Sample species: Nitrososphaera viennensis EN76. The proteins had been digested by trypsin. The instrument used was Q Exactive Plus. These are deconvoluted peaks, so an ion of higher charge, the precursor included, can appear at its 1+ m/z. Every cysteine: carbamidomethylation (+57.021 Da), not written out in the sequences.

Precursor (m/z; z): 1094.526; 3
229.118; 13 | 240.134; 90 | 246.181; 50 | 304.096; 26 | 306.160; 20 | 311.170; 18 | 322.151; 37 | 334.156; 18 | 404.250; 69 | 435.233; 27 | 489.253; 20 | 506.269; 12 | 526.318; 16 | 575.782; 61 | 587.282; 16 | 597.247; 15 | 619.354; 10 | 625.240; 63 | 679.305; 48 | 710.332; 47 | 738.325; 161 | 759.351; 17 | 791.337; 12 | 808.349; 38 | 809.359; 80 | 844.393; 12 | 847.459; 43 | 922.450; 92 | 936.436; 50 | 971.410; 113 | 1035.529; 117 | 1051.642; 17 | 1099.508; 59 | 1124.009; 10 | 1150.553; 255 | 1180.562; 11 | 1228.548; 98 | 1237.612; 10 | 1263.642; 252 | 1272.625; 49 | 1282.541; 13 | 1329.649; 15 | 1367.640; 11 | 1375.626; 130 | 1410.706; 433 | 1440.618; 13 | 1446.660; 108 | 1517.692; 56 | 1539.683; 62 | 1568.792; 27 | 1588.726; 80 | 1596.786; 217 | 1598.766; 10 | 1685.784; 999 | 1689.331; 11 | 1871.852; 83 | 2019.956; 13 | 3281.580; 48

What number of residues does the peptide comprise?
The peptide is 29 residues long.

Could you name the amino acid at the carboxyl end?
Lysine, i.e. K.

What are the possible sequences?
#1 GMDPSHIALIDIFWPAAAFEKYECDSAVK 99%

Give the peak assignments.
229.118 ID internal
240.134 PAA internal
246.181 y2
304.096 b3
306.160 FW-CO internal
311.170 PAAA internal
322.151 PSH internal
334.156 FW internal
404.250 y4
435.233 PSHI internal
506.269 PSHIA internal
575.782 b11++
587.282 PAAAFE internal
597.247 a6
619.354 PSHIAL internal
625.240 b6
679.305 y6
710.332 a7
738.325 b7
759.351 y13++
808.349 y7
809.359 b8
922.450 b9
936.436 y16++
971.410 y8
1035.529 b10
1099.508 y9
1150.553 b11
1180.562 y20++
1228.548 y10
1237.612 b22++
1263.642 b12
1272.625 y22++
1375.626 y11
1410.706 b13
1446.660 y12
1517.692 y13
1568.792 a14
1588.726 y14
1596.786 b14
1685.784 y15
1871.852 y16
3281.580 precursor

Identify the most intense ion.
m/z 1685.784 is y15: the last 15 residues (PAAAFEKYECDSAVK), charge 1+.

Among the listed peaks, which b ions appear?
b3, b6, b7, b8, b9, b10, b11, b12, b13, b14 and b22.

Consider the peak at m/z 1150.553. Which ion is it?
At m/z 1150.553: b11, corresponding to the first 11 residues (GMDPSHIALID), charge 1+.

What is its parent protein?
DNA polymerase sliding clamp (pcn, A0A060HU81), residues 40 to 68.